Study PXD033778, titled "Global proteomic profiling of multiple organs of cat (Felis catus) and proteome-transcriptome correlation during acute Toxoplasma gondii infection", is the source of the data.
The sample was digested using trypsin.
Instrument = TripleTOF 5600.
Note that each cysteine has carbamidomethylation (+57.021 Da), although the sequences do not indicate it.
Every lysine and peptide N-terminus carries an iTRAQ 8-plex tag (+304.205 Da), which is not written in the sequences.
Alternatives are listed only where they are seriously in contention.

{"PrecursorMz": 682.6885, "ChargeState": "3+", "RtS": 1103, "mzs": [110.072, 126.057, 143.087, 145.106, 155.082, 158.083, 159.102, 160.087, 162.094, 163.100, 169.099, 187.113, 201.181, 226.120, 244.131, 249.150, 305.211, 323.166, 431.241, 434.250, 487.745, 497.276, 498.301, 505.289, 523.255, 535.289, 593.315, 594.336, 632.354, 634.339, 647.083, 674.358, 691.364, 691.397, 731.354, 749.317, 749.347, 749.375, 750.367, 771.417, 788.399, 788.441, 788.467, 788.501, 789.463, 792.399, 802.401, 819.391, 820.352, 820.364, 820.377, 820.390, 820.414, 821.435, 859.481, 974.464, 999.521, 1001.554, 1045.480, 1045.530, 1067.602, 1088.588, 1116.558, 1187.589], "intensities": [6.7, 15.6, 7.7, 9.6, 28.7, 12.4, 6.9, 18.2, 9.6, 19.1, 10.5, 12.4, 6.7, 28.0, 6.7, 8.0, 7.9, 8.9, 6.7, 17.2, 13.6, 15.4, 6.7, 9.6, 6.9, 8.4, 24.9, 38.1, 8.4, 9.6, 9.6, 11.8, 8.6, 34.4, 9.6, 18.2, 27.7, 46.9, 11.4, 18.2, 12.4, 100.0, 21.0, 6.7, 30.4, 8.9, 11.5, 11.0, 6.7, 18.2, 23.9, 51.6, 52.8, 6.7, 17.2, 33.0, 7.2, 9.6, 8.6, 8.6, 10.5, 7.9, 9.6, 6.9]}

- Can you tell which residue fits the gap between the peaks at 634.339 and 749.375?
  Gap 115.036: aspartate (D), residue mass 115.027.

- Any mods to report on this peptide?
  Negative.

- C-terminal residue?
  The residue is arginine (R).

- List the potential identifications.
  EAEDAPGAAAAPPPPAGPR
Reliability: near certain, 99%
Other candidates: none in contention

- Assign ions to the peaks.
  y(8) (788.441), b(5) (820.390), b(4) (749.375), y(6) (594.336), y(7) (691.397), b(7) (974.464), internal-PG (155.082), internal-APG (226.120), y(8)-NH3 (771.417), b(1) (434.250), y(9) (859.481), y(5) (497.276), y(7)-NH3 (674.358), b(5)-H2O (802.401), internal-AP (169.099), b(2) (505.289), b(4)-H2O (731.354), b(3) (634.339), y(11) (1001.554), b(9) (1116.558), b(8) (1045.530), y(5)^2 (249.150), whole tag (305.211), b(10) (1187.589)

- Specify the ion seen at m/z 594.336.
  The annotation at m/z 594.336 is y(6), which stands for the last 6 residues (PPAGPR), charge 1+.